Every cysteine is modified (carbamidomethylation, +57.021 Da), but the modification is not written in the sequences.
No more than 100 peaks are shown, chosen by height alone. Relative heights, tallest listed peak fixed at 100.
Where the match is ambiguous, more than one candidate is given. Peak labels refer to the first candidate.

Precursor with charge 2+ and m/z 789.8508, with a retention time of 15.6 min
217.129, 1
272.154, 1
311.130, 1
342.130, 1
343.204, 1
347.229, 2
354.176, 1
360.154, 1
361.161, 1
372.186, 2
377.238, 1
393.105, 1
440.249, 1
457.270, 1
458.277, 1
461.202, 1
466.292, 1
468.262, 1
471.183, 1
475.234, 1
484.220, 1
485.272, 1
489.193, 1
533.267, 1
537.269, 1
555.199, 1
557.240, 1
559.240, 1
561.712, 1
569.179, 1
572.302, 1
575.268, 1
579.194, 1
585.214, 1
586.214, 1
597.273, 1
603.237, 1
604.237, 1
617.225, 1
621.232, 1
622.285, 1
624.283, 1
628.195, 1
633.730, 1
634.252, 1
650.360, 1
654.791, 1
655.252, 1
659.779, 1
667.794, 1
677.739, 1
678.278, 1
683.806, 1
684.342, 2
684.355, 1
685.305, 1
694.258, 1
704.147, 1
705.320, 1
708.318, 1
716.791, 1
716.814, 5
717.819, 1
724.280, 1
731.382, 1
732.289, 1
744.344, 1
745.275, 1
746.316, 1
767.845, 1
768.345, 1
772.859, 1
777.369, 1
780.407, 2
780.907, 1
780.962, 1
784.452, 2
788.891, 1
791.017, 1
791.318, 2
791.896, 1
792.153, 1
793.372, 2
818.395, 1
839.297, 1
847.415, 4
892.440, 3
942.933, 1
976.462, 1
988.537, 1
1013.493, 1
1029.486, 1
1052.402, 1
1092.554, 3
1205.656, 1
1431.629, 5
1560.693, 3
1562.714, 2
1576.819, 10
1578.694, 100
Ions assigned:
1578.694: p
1431.629: y12
847.415: y7
347.229: y3
667.794: y11(2+)
489.193: b4
684.355: y6
360.154: b3
586.214: b5-17
471.183: b4-18
603.237: b5
1052.402: b9-17
461.202: a4
976.462: y8
732.289: b6
Call: FPDENEYSSYLSK 0.90
Modifications: none
Calculated mass: 1577.6886 Da
Matched intensity: 60%
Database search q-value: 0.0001
Source protein: A-factor-processing enzyme (STE23, Q06010)
Species: Saccharomyces cerevisiae
Stretches of unproven order: S8-Y10, L11-K13

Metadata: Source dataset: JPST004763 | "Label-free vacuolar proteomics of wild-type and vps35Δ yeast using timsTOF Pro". This one is from Saccharomyces cerevisiae. Conditions of this sample: strain: BY4741; material: isolated vacuoles; genotype: vps35 deletion; time: stationary phase. Digestion: trypsin. Spectra were acquired on timsTOF Pro.